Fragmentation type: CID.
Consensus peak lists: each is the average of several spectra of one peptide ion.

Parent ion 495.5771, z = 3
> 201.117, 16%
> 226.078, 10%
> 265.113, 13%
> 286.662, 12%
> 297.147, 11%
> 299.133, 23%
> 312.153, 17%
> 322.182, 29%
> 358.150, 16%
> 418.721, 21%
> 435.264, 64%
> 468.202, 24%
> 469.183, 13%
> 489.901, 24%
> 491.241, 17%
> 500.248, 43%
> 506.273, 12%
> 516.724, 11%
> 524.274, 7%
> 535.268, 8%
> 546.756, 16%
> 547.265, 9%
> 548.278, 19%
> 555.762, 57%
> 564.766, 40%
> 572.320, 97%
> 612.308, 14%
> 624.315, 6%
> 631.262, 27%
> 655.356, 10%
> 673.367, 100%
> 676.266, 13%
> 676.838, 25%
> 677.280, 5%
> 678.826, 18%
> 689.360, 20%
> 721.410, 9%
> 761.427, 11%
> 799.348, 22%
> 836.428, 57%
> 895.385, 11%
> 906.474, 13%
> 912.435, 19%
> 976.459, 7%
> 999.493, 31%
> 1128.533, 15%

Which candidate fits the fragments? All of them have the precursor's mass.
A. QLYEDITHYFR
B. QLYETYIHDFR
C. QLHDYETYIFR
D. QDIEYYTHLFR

D; QDIEYYTHLFR. b and y ions matched in the spectrum: 4 for A, 2 for B, 3 for C and 12 for D.

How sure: near certain, 99%
What each peak is:
  226.078 b2-H2O
  265.113 int(YT)
  286.662 y4++
  322.182 y2
  358.150 int(DIE)
  418.721 y6++
  435.264 y3
  468.202 b4-H2O
  469.183 b4-NH3
  489.901 precursor-NH3+++
  491.241 y7-H2O++
  500.248 y7++
  516.724 b8-H2O++
  555.762 y8-H2O++
  564.766 y8++
  572.320 y4
  612.308 y9-H2O++
  631.262 b5-H2O
  655.356 y5-H2O
  673.367 y5
  678.826 y10++
  836.428 y6
  895.385 b7-H2O
  999.493 y7
  1128.533 y8